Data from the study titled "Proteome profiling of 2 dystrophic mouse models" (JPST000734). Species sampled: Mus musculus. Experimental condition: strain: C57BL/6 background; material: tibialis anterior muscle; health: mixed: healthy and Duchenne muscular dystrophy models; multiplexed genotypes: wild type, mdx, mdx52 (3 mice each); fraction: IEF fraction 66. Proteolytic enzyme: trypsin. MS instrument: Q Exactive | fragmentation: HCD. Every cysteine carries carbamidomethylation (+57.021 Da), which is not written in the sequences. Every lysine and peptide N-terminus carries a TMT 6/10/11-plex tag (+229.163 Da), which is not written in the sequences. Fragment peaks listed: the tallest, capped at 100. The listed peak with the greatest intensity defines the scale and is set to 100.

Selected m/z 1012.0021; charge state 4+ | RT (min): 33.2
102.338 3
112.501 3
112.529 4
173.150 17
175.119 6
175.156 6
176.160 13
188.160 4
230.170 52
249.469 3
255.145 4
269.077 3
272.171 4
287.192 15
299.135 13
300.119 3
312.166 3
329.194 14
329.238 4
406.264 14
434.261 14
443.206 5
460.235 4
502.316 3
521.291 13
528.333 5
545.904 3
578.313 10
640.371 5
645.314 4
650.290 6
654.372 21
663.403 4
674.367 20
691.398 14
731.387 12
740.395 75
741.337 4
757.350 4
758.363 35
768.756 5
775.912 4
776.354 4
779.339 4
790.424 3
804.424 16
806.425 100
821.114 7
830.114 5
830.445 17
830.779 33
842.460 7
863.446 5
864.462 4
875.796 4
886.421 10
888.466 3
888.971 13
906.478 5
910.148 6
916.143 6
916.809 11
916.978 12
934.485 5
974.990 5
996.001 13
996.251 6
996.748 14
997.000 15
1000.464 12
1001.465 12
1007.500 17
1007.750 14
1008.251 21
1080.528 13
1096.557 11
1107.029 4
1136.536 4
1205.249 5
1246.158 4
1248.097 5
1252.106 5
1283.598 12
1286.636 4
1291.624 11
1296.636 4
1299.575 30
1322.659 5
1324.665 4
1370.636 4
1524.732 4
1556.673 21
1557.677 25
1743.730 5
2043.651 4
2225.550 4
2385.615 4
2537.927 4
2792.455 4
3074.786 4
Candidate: unknown